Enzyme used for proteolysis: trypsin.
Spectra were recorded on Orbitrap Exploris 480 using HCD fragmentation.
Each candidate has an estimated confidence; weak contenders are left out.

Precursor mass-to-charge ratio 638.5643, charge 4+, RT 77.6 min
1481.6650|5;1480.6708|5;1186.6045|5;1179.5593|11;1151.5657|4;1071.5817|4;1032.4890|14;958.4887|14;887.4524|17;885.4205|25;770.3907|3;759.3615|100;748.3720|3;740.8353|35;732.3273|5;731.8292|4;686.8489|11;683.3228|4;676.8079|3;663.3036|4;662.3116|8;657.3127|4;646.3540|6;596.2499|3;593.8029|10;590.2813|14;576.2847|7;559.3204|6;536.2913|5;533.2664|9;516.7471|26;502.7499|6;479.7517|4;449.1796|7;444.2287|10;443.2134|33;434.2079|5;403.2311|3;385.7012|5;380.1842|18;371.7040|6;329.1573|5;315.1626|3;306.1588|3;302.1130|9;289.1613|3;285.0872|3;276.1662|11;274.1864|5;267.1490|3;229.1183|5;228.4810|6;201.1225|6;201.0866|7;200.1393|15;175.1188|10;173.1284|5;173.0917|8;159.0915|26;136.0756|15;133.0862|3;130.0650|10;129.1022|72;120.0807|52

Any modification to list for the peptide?
The answer is no.

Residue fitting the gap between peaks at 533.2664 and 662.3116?
Observed 129.0452, residue mass 129.0426, matched to glutamate (E).

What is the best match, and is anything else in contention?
{"HSREFLDFFWDIAKPEQETR": "99%"}

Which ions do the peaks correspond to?
| m/z | ion |
|---|---|
| 759.3615 | y6 |
| 120.0807 | immonium F |
| 740.8353 | b11(2+) |
| 443.2134 | b7(2+) |
| 516.7471 | b8(2+) |
| 159.0915 | immonium W |
| 885.4205 | b7 |
| 380.1842 | y6(2+) |
| 887.4524 | y7 |
| 200.1393 | int. AK |
| 1032.4890 | b8 |
| 958.4887 | y8 |
| 590.2813 | b9(2+) |
| 1179.5593 | b9 |
| 686.8489 | y11(2+) |
| 276.1662 | y2 |
| 444.2287 | y7(2+) |
| 593.8029 | y10(2+) |
| 175.1188 | y1 |
| 533.2664 | y4 |
| 302.1130 | int. WD |
| 662.3116 | y5 |
| 449.1796 | int. FWD |
| 201.1225 | int. LD-CO |
| 434.2079 | b7-H2O(2+) |
| 1481.6650 | b11 iso1 |
| 1186.6045 | y10 |
| 385.7012 | b6(2+) |
| 229.1183 | int. LD |
| 536.2913 | y9(2+) |
| 329.1573 | b5(2+) |
| 732.3273 | b11-NH3(2+) |
| 1480.6708 | b11 |
| 731.8292 | b11-H2O(2+) |
| 1071.5817 | y9 |
| 1151.5657 | a9 |
| 657.3127 | b5 |
| 683.3228 | b10(2+) |
| 479.7517 | y8(2+) |
| 770.3907 | b6 |
| 596.2499 | int. DFFW |

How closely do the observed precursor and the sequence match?
The calculated value is m/z 638.5646, and the resulting error is -0.4 ppm.